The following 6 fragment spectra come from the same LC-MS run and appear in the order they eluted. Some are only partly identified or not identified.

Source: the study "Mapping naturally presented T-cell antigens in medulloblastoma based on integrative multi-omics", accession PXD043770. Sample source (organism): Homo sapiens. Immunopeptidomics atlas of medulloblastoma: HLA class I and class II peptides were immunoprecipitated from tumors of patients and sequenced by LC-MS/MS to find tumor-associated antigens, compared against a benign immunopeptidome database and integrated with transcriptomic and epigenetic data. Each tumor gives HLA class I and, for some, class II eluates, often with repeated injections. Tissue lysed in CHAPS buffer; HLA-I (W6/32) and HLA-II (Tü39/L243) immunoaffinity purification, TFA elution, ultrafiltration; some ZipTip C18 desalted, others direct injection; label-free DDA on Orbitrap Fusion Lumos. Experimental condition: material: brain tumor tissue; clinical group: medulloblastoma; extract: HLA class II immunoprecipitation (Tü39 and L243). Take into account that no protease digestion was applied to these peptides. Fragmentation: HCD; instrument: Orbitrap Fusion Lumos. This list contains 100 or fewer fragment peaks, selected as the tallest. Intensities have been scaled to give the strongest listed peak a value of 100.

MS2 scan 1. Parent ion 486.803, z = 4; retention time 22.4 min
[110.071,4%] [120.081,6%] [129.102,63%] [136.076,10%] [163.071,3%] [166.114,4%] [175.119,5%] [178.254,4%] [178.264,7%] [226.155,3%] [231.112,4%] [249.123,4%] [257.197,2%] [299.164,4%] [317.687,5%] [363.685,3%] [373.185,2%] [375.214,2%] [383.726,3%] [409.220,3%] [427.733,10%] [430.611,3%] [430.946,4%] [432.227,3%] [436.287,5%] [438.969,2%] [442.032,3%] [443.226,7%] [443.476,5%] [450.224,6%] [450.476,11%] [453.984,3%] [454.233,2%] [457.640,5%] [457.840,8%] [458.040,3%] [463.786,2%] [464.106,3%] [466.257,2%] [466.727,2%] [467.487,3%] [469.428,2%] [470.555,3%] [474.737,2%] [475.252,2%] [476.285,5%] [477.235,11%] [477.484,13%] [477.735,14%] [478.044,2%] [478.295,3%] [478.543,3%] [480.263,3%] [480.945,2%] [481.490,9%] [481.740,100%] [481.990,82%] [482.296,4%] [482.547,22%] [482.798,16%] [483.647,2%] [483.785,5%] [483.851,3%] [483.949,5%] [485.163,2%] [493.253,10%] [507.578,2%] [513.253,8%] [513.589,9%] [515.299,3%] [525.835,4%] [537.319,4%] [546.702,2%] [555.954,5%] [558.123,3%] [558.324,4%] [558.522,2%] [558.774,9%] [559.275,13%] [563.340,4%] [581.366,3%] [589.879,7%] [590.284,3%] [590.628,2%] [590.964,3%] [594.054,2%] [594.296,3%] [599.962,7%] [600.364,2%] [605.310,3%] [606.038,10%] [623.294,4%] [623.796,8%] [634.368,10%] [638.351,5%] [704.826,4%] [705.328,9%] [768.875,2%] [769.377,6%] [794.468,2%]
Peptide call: KKKKRFSFKKSFKLSG 90%
Mods: none
Calculated monoisotopic mass: 1943.1833 Da
Annotation:
120.081  Imm-F
129.102  b2^2
163.071  y2
257.197  b2
375.214  y7-NH3^2
383.726  y7^2
436.287  b10^3
482.296  precursor-H2O^4
482.547  precursor-NH3^4
482.798  precursor-NH3^4 M+1
525.835  b8^2
563.340  y14^3
581.366  b9-NH3^2
589.879  b9^2
606.038  y15^3
638.351  y6

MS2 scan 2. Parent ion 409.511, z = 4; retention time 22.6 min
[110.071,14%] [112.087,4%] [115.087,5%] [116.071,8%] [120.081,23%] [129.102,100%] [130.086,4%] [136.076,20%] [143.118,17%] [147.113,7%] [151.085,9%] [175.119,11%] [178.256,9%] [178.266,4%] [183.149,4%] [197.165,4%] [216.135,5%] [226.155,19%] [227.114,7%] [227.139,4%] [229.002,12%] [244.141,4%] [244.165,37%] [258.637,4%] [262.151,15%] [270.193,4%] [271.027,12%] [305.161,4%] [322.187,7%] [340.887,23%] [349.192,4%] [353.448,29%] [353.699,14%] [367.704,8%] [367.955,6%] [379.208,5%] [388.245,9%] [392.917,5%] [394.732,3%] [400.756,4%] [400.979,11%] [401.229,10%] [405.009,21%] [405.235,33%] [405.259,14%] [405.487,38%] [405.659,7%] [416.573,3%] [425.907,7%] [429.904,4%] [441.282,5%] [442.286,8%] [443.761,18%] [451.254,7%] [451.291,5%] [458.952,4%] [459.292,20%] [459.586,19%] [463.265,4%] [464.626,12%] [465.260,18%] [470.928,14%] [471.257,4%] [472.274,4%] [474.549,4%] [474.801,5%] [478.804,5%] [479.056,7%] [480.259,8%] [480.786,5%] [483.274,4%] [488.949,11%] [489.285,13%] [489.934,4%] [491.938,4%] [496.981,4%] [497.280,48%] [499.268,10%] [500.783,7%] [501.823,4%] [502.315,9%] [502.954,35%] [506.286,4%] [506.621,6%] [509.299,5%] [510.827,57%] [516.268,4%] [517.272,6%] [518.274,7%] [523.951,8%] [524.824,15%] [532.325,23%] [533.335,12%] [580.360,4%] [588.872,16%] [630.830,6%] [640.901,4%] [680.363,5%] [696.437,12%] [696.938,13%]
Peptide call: RLIKRFSFKSKPK 99%
Mods: none
Calculated monoisotopic mass: 1634.0144 Da
Annotation:
112.087  Imm-R-NH3
120.081  Imm-F
129.102  y1-H2O
130.086  y1-NH3
147.113  y1
226.155  y2-H2O
227.139  y2-NH3
244.165  y2
270.193  b2
392.917  b9^3
405.009  precursor-H2O^4
405.259  precursor-NH3^4
441.282  y4-H2O
442.286  b7-H2O^2
451.291  b7^2
459.292  y4
464.626  b11^3
496.981  b12^3
524.824  b8^2
580.360  b9-NH3^2
588.872  b9^2
696.437  b11^2
696.938  b11^2 M+1

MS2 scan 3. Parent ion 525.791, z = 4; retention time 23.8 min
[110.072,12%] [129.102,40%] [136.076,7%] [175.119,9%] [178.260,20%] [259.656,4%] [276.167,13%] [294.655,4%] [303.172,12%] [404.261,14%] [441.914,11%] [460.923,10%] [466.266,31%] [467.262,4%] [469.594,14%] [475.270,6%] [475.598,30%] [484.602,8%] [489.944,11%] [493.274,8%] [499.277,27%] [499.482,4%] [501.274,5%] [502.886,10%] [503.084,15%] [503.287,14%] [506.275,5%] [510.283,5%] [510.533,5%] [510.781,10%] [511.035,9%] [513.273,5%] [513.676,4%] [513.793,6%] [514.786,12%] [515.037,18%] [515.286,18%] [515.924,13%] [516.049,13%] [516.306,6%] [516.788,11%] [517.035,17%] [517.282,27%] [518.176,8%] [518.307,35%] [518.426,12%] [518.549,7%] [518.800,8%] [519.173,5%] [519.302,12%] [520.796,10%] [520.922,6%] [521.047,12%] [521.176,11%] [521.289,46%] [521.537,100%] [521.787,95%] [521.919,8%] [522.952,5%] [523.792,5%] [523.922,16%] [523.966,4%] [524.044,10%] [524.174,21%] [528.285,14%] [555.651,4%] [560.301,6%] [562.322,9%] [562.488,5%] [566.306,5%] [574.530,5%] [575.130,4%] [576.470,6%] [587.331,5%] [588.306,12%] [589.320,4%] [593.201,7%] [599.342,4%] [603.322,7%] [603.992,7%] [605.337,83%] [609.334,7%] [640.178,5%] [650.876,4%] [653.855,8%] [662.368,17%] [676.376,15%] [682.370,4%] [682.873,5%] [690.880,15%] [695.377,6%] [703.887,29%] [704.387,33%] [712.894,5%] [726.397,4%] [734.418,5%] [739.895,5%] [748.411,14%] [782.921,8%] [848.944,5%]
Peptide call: LTYRRRLSYNTASNKTR 99%
Mods: none
Calculated monoisotopic mass: 2099.1348 Da
Annotation:
136.076  Imm-Y
175.119  y1
259.656  y4^2
276.167  y2
303.172  y5^2
404.261  y3
441.914  b10^3
475.598  b11^3
499.277  b12^3
501.274  y4-NH3
517.282  b4-NH3
518.307  y4
521.289  precursor-H2O^4
521.537  precursor-NH3^4
521.787  precursor-NH3^4 M+1
522.952  y13^3
528.285  b13^3
566.306  b14^3
587.331  y5-H2O
588.306  y5-NH3
605.337  y5
653.855  b10-NH3^2
662.368  b10^2
676.376  y6
703.887  b11-H2O^2
704.387  b11-H2O^2 M+1
712.894  b11^2
739.895  b12-NH3^2
748.411  b12^2
782.921  b13-H2O^2
848.944  b14^2

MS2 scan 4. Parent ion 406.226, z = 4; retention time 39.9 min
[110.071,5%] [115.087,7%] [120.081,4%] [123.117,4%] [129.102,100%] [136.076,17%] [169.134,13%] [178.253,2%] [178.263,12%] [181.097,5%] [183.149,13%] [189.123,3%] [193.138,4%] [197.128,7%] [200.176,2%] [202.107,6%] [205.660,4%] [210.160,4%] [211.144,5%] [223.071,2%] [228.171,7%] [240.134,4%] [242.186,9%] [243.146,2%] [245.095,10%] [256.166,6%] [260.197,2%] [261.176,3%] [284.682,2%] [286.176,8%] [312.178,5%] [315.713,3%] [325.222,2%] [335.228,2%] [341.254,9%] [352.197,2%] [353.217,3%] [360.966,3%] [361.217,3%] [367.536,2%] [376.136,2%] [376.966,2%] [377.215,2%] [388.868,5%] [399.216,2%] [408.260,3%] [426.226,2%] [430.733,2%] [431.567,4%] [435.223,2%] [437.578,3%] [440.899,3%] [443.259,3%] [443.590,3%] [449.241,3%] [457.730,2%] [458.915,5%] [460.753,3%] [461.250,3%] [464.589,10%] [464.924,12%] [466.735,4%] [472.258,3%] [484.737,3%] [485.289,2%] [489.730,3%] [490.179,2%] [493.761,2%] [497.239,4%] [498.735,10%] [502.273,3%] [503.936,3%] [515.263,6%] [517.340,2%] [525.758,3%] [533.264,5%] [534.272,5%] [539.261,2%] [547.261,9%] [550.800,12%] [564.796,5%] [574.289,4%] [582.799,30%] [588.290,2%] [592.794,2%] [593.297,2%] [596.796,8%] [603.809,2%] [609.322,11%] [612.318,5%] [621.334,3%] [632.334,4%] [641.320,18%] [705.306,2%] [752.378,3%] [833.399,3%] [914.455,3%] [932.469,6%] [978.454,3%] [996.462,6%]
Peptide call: IKVPMM[Oxidation]NSKKYPVA 50%; or IKVPM[Oxidation]MNSKKYPVA 40%
Annotation (top candidate):
136.076  Imm-Y
189.123  y2
211.144  b4-NH3^2
242.186  b2
286.176  y3
341.254  b3
353.217  y6^2
449.241  y4
592.794  y10^2
593.297  y10^2 M+1
609.322  y11-CH4SO^2
641.320  y11^2

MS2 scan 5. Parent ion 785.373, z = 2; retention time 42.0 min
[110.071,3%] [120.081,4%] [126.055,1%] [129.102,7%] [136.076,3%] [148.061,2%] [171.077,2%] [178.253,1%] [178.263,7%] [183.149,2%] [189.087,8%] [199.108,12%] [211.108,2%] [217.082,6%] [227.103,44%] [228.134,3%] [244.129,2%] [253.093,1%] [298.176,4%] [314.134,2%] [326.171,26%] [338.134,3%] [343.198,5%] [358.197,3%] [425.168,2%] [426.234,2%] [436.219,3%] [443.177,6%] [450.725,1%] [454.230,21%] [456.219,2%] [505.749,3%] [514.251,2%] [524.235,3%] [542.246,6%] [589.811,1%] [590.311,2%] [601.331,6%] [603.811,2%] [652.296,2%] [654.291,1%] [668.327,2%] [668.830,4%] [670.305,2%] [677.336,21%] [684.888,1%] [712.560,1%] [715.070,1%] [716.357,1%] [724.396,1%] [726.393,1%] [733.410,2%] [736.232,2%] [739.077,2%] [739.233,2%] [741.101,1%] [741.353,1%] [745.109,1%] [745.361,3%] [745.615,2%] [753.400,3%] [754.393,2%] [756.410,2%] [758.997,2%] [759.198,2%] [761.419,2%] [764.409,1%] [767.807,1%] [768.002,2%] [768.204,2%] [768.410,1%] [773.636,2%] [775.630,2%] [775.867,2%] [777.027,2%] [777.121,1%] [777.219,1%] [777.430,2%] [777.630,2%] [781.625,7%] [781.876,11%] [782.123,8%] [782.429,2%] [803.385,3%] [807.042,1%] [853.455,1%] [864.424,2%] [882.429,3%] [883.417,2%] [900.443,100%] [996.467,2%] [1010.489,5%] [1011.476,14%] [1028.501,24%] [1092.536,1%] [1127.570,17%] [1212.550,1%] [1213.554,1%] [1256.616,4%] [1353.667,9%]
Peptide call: SEPEVQPSDRSPLE 99%
Mods: none
Calculated monoisotopic mass: 1568.7318 Da
Annotation:
148.061  y1
189.087  a2
199.108  internal-EP-CO
217.082  b2
227.103  internal-EP
228.134  internal-VQ
298.176  internal-SPL
314.134  b3
326.171  internal-PEV
358.197  y3
425.168  b4-H2O
443.177  b4
450.725  y8^2
454.230  internal-PEVQ
456.219  internal-PSDR
505.749  y9-H2O^2
514.251  a5
524.235  b5-H2O
542.246  b5
601.331  y5
652.296  b6-H2O
668.327  y12-H2O^2
668.830  y12-NH3^2
670.305  b6
677.336  y12^2
716.357  y6
803.385  y7
882.429  y8-H2O
883.417  y8-NH3
900.443  y8
1010.489  y9-H2O
1011.476  y9-NH3
1028.501  y9
1127.570  y10
1212.550  b11
1213.554  b11 M+1
1256.616  y11
1353.667  y12

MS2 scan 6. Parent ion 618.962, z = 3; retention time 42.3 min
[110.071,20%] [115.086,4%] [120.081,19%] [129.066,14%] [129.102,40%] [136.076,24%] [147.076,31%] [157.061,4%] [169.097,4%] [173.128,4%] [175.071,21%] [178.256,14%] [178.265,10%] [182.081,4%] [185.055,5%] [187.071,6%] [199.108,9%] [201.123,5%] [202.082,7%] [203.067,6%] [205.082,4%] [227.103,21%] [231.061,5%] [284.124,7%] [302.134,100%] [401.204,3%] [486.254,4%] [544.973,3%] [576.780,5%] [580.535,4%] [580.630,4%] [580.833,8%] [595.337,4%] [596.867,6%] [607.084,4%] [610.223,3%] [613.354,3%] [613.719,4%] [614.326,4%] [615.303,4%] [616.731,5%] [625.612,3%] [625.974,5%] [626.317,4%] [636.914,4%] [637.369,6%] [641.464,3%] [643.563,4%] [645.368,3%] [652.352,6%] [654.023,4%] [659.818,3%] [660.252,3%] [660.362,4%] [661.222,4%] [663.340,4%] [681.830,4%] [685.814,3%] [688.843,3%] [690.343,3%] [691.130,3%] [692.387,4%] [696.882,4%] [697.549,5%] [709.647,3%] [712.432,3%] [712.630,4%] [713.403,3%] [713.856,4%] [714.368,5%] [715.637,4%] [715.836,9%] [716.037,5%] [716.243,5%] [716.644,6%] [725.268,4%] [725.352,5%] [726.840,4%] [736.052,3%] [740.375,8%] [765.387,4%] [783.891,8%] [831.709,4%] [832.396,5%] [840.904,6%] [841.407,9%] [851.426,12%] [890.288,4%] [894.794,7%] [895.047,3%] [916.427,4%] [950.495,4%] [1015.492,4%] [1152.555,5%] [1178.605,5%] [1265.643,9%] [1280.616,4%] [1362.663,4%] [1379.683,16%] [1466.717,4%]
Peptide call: SSNSDIVHVEKEEVPEG 99%
Mods: none
Calculated monoisotopic mass: 1853.8643 Da
Annotation:
110.071  Imm-H
147.076  a2
157.061  b2-H2O
175.071  b2
187.071  y2-H2O
205.082  y2
284.124  y3-H2O
302.134  y3
401.204  y4
486.254  internal-VEKE
576.780  y10^2
626.317  y11^2
740.375  y13^2
783.891  y14^2
832.396  y15-NH3^2
840.904  y15^2
841.407  y15^2 M+1
916.427  y8
1015.492  y9
1152.555  y10